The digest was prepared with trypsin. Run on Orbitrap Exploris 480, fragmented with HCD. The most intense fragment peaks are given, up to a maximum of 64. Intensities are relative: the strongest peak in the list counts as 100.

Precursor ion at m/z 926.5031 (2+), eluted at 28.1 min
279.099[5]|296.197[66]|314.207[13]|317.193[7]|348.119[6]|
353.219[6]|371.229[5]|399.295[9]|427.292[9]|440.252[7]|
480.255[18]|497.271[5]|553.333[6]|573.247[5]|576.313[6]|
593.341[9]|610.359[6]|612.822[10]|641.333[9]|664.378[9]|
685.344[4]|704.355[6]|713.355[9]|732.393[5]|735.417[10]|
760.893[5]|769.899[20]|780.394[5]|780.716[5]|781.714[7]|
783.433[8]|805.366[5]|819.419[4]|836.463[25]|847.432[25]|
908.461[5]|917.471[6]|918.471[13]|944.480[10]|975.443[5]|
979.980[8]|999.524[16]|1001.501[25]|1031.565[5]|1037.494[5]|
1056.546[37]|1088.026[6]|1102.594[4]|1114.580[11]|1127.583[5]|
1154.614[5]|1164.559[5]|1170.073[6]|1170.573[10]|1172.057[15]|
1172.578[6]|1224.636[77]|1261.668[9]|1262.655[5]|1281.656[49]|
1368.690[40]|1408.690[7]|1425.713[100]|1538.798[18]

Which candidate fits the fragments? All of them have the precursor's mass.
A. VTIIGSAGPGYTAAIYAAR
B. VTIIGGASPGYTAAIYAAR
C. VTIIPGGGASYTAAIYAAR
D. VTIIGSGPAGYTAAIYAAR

The answer is D. Count the b and y ions that match: 17 for A, 15 for B, 13 for C and 20 for D.

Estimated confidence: 99%
Ion assignments:
296.20: b(3)-18
314.21: b(3)
317.19: y(3)
371.23: int IIGS
399.30: a(4)
427.29: b(4)
480.26: y(4)
553.33: b(6)-18
576.31: y(5)-17
593.34: y(5)
610.36: b(7)-18
612.82: y(12)(2+)
641.33: y(13)(2+)
664.38: y(6)
704.36: y(15)-18(2+)
713.36: y(15)(2+)
735.42: y(7)
760.89: y(16)-18(2+)
769.90: y(16)(2+)
836.46: y(8)
999.52: y(9)
1056.55: y(10)
1127.58: y(11)
1224.64: y(12)
1281.66: y(13)
1368.69: y(14)
1408.69: y(15)-17
1425.71: y(15)
1538.80: y(16)